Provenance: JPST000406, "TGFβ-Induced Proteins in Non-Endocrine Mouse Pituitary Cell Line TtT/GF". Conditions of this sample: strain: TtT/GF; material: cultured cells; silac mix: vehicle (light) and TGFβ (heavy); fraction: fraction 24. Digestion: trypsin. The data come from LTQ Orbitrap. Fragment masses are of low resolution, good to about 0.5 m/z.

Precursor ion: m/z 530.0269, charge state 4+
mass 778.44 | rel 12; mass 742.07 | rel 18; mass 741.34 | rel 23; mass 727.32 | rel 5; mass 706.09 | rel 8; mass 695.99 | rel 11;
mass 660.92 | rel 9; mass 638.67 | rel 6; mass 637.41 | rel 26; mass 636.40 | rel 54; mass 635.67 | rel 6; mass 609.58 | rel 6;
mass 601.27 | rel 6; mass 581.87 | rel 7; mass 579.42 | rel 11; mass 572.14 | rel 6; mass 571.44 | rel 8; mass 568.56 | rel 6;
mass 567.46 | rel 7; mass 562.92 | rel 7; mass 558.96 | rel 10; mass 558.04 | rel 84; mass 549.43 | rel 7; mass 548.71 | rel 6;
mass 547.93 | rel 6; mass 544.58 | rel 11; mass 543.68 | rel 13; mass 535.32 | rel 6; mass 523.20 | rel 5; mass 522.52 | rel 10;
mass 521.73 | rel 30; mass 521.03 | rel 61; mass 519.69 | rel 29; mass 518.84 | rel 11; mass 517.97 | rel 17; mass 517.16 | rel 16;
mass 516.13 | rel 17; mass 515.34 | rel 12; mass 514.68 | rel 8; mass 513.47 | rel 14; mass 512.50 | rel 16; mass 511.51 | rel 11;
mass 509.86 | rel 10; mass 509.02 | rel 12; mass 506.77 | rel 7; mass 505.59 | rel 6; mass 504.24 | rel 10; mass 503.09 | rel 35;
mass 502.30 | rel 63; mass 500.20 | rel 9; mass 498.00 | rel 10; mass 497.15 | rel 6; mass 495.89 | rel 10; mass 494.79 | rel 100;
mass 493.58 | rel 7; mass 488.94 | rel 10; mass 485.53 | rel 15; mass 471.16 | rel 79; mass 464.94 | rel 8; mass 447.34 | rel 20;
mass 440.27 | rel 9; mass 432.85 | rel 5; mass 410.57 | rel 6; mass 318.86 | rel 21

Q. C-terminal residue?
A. Arginine (R)

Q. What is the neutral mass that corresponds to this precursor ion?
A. Neutral mass: 2116.078 Da; formula: (m/z − 1.00728) × 4.

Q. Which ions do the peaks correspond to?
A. y5 at 636.40, y5^2 at 318.86, y7 +AA at 778.44, y9^2 +PQ at 502.30, y12^2 +HIH at 695.99, b8 at 727.32, b11^2 +HIH at 558.04, b14^2 +PQA at 706.09, b14^3 at 471.16, b15^2 +A at 741.34, b15^3 at 494.79, y3 or b5 at 440.27, y5 13C at 637.41

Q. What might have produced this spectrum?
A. HASSGSTVHIHPQAAPVVC[Carbamidomethyl]R[Label:13C(6)] - secure

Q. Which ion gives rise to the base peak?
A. Ion: b15^3. m/z: 494.79. Corresponds to the first 15 residues (HASSGSTVHIHPQAA), charge 3+.